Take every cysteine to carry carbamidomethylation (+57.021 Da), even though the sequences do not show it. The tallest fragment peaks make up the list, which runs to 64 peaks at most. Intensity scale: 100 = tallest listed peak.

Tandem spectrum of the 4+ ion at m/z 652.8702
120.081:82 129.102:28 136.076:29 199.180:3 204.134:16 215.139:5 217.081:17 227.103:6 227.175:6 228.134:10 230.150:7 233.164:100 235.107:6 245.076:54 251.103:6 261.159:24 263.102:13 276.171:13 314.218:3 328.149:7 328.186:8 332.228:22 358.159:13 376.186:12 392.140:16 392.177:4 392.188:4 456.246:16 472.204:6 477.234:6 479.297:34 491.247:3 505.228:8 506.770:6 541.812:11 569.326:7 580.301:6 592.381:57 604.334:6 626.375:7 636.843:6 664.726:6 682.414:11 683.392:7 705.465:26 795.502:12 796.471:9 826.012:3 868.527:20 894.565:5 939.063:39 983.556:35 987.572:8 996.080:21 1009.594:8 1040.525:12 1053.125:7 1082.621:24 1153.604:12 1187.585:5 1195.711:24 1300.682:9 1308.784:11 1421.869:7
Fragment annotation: immonium F (120.081), y1-H2O (129.102), immonium Y (136.076), int LI-CO (199.180), y2 (204.134), int DE-CO (217.081), int PE (227.103), int LI (227.175), int IN (228.134), int TK (230.150), a2 (233.164), int FD-CO (235.107), int DE (245.076), b2 (261.159), int FD (263.102), int FK (276.171), y3-H2O (314.218), int PET (328.149), int LVD (328.186), y3 (332.228), int DEI (358.159), b3 (376.186), int PETK (456.246), int DEIN (472.204), a4 (477.234), y4 (479.297), int LVDY (491.247), b4 (505.228), y9 2+ (541.812), int PETKL (569.326), y5 (592.381), y16 3+ (626.375), int PETKLI (682.414), y6 (705.465), y14 2+ (826.012), y7 (868.527), y16 2+ (939.063), y8 (983.556), y17-NH3 2+ (987.572), y17 2+ (996.080), y9 (1082.621), b10 (1187.585), y10 (1195.711), b11 (1300.682), y11 (1308.784), y12 (1421.869)
Proposed peptide: LFDEINPETKLILVDYILFKGK
P(correct): 99%
Modifications: none
Share of listed intensity explained: 86%
Bonds covered: 17 of 21
Protein: Protein Z-dependent protease inhibitor (SERPINA10, Q9UK55)
Position in protein: 220-241
Species: Homo sapiens
Order taken from the database: L1-F2, P7-E8, T9-K10, G21-K22

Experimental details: Sample from Homo sapiens. The peptides result from digestion with trypsin. The spectra were recorded with HCD fragmentation.